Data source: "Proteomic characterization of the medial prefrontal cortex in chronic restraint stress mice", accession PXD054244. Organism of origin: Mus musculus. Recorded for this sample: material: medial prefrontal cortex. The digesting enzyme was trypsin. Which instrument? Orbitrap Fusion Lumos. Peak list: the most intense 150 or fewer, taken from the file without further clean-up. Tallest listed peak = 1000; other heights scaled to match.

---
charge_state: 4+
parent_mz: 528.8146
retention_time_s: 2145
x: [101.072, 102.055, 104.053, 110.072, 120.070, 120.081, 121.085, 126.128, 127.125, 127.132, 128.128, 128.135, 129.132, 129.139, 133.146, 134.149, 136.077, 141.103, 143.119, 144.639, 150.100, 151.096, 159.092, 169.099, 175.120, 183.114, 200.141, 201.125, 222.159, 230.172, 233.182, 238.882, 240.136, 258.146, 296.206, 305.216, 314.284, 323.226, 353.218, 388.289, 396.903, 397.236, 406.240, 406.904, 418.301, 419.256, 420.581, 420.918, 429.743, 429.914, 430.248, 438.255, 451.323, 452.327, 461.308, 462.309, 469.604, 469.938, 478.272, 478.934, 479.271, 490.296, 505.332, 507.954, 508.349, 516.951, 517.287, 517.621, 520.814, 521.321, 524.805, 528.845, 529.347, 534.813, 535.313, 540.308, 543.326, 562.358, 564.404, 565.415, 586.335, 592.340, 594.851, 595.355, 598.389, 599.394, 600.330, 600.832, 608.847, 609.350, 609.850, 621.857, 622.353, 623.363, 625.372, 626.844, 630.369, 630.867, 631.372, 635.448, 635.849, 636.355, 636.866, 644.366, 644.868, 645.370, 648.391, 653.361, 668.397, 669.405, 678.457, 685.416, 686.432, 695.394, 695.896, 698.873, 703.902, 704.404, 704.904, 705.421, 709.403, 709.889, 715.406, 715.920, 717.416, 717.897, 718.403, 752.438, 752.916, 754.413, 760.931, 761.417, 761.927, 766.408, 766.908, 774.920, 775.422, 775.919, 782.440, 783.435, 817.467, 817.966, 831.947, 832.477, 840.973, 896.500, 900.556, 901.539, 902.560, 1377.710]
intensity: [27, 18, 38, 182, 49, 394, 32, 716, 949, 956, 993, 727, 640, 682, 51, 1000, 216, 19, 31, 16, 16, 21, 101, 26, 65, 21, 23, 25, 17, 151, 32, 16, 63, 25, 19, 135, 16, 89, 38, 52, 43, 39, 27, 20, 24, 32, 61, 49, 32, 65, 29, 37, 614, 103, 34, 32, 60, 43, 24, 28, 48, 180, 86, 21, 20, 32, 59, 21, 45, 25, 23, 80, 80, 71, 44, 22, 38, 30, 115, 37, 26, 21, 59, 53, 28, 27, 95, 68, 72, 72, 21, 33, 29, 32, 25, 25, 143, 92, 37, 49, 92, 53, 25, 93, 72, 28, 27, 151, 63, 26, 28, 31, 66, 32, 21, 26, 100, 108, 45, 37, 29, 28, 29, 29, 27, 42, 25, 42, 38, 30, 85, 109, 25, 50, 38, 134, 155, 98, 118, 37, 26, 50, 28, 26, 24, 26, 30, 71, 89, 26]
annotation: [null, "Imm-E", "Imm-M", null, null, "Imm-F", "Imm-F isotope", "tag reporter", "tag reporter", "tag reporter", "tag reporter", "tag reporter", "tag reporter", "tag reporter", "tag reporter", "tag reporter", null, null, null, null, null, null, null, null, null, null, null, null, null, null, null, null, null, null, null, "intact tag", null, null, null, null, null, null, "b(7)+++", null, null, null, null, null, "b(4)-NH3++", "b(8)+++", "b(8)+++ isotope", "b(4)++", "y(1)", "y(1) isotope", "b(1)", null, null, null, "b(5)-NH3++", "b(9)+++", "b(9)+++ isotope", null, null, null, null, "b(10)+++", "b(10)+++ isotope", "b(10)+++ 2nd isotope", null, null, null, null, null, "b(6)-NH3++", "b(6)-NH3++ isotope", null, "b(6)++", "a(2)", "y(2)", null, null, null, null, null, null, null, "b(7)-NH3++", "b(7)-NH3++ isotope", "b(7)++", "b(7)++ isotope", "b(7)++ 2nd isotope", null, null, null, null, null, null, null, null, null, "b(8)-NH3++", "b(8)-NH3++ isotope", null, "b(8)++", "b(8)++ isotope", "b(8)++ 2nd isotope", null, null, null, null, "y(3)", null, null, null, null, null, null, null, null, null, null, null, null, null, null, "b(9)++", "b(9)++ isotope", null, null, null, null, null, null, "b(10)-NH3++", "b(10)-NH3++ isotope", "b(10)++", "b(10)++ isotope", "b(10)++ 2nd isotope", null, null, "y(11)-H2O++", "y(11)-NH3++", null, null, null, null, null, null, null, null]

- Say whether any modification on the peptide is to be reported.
  Yes - a TMTpro tag on the N-terminus and a TMTpro tag on K12.

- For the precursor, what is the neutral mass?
  2111.229 Da, from (m/z − 1.00728) × 4.

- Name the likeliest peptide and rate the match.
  {"[+304.2071]-REERPLMAFNIK[+304.2071]": "very strong, 99%"}

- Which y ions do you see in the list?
  y1, y2 and y3.

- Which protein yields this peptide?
  Family with sequence similarity 171, member A1 (Fam171a1, A2ATK9), residues 881 to 892.

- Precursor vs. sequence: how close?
  Expected m/z 528.8115; deviation +5.8 ppm.